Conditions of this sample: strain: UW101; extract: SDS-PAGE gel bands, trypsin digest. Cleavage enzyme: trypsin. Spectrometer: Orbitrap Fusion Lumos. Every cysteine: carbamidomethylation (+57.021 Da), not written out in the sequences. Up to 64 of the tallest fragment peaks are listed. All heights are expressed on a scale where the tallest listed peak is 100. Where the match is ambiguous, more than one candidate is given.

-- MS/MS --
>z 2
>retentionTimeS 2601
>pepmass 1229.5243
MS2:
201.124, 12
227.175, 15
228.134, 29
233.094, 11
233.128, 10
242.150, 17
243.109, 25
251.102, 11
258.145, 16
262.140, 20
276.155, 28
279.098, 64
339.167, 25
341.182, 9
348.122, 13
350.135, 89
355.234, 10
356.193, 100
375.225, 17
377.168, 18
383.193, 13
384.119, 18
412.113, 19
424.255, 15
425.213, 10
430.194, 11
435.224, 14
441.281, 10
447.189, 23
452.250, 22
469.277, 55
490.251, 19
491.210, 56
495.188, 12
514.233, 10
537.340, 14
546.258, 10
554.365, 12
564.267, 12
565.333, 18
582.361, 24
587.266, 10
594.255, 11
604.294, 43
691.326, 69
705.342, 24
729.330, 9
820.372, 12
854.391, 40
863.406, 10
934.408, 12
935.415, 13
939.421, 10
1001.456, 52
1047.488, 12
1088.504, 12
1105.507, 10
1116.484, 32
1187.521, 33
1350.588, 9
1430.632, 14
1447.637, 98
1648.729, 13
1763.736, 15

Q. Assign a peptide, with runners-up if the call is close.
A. YDALTMDSNPYADFYSINDDK
Confidence: 99%
Alternatives: none in contention

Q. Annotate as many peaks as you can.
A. 201.12 (int(SI)) | 228.13 (int(IN)) | 233.09 (int(TM)) | 251.10 (a2) | 262.14 (y2) | 279.10 (b2) | 348.12 (int(TMD)) | 350.14 (b3) | 377.17 (y3) | 430.19 (int(SIND)) | 447.19 (int(PYAD)) | 491.21 (y4) | 546.26 (b5-18) | 564.27 (b5) | 587.27 (y5-17) | 594.26 (int(PYADF)) | 604.29 (y5) | 691.33 (y6) | 854.39 (y7) | 1001.46 (y8) | 1116.48 (y9) | 1187.52 (y10) | 1350.59 (y11) | 1447.64 (y12) | 1763.74 (y15)

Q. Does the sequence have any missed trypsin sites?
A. It has none.

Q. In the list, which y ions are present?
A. y2, y3, y4, y5, y6, y7, y8, y9, y10, y11, y12 and y15.

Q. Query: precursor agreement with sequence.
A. The m/z calculates to 1229.5232, so the error is +0.9 ppm.